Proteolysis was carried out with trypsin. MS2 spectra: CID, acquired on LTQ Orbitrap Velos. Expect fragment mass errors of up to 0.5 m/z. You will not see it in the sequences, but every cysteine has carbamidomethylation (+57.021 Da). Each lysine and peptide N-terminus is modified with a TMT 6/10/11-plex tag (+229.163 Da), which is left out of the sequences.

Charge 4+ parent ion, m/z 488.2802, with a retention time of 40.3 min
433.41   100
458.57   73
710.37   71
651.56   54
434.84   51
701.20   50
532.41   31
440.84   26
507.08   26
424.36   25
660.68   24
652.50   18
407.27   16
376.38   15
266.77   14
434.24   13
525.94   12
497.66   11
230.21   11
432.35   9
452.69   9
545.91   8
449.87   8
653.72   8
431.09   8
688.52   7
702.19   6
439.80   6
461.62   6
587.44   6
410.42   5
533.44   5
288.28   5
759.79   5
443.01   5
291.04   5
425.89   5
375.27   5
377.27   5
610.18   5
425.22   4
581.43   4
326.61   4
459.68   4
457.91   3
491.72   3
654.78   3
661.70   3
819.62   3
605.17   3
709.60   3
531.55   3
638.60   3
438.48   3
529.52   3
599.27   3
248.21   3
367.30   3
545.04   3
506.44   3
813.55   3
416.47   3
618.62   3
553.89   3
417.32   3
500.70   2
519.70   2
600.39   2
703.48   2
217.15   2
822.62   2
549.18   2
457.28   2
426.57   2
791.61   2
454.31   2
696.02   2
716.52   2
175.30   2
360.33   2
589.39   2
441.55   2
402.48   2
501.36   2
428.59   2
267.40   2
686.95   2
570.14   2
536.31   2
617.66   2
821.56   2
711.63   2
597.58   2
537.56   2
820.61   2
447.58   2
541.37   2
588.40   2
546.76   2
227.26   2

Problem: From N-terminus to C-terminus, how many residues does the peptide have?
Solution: Residue count: 15.

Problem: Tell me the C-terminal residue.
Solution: That is lysine (K).

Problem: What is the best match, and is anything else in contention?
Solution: MAGVDHIHAGTVVGK (probable)

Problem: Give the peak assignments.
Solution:
266.77: y3^2
376.38: y1
377.27: y1 13C
407.27: b10^3
432.35: b2
433.41: y2
434.24: y2 13C
440.84: b11^3
507.08: b13^3 or y13^3
525.94: b14^3
532.41: y3
533.44: y3 13C
651.56: b11-18^2
660.68: b11^2
701.20: b12-18^2
703.48: b5
710.37: b12^2

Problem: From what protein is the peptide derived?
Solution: Ribulose bisphosphate carboxylase large chain (PCAL00307_LOCUS749, A0A7S3ZJL7), residues 323 to 337 (not unique: other genes encoding it, 1).

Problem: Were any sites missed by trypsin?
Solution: No.

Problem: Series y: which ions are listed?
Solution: y1, y2 and y3.